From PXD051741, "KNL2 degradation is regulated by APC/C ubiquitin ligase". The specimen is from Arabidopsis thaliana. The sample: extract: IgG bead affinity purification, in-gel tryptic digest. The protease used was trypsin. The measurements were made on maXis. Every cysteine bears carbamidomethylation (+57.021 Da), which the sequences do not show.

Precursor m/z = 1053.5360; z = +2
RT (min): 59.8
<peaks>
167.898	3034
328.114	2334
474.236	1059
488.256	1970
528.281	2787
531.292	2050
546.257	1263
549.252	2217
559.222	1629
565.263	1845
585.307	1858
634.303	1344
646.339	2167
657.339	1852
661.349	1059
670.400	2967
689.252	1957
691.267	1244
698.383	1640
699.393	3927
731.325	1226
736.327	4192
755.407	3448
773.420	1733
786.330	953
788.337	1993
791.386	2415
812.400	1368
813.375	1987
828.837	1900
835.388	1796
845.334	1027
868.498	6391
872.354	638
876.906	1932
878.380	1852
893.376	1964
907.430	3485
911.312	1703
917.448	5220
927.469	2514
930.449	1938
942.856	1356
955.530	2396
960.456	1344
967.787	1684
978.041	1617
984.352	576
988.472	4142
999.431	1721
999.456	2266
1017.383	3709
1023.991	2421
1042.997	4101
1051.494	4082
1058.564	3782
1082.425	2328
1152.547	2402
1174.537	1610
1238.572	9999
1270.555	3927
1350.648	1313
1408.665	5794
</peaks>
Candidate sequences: {"(ac)-IGAIMGLGISYAGSQNDQIR": 0.35, "something else": 0.65}
Ion assignments:
1238.572  y11
868.498  b9
1408.665  y13
917.448  y8
988.472  y9
755.407  b8
528.281  b5
955.530  b10
531.292  y4
585.307  b6
698.383  b7